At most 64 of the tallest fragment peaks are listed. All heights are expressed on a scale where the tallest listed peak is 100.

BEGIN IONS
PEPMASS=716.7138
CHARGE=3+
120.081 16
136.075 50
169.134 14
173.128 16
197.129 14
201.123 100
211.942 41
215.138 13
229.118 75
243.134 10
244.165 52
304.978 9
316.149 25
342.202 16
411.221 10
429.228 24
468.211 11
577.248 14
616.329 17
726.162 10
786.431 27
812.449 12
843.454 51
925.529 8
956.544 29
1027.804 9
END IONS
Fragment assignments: 244.165 = y2, 616.329 = y6, 786.431 = y8, 843.454 = y9, 956.544 = y10, 229.118 = b2, 342.202 = b3, 411.221 = b4-H2O, 201.123 = a2, 316.149 = internal SLD, 120.081 = imm F, 136.075 = imm Y
Peptide call: DLISLDFPGYAIGGLSVGEPK (fairly high)
Error: +2.1 ppm; Matched intensity: 70%; Cleavages seen: 7 of 20; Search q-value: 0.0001; From protein: Queuine tRNA-ribosyltransferase (tgt, O32053); Residues the ladder does not order: D1-L2, S4-A11, G14-L15, S16-E19, P20-K21

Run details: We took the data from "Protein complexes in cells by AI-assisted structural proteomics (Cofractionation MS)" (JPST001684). The sample was prepared from Bacillus subtilis subsp. subtilis str. 168. Sample conditions: strain: 168. Cleavage enzyme: trypsin. Spectra from Q Exactive.